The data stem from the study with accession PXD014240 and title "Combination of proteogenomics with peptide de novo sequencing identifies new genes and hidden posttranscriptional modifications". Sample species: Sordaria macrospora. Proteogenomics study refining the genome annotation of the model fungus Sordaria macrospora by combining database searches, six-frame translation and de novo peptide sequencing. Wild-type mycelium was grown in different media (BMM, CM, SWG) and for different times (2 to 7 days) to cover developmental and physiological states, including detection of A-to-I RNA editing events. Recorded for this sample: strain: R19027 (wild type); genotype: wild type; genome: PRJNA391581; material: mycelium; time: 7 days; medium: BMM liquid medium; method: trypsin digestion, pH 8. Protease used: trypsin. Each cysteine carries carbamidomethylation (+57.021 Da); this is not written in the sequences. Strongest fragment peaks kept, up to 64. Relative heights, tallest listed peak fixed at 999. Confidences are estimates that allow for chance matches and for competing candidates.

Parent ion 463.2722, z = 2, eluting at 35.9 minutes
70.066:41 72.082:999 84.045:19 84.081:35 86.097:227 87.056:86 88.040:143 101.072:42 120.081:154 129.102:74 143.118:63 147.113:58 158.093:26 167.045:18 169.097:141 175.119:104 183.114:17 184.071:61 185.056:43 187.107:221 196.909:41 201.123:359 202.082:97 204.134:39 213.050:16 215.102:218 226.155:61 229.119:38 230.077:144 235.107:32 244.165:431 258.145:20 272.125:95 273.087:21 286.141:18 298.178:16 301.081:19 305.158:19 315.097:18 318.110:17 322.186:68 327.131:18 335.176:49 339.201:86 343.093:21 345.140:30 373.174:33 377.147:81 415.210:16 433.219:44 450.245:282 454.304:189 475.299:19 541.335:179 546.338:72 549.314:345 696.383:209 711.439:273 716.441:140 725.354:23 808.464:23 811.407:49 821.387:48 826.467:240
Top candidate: VDGLSPLPK 0.99
PTMs: none | Calculated mass: 924.5280 Da | Error: +2.0 ppm | Intensity explained: 58% | Bonds covered: 7 of 8 | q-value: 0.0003
Ion assignments: 70.066: Imm-P, 72.082: Imm-V, 84.081: Imm-K-NH3, 86.097: Imm-L/I, 88.040: Imm-D, 129.102: y1-H2O, 147.113: y1, 183.114: internal LS-H2O, 187.107: a2, 201.123: internal LS, 215.102: b2, 226.155: y2-H2O, 244.165: y2, 258.145: internal GLS, 272.125: b3, 286.141: internal DGL, 298.178: internal LSP, 373.174: internal DGLS, 454.304: y4, 541.335: y5, 711.439: y7, 808.464: y8-H2O, 826.467: y8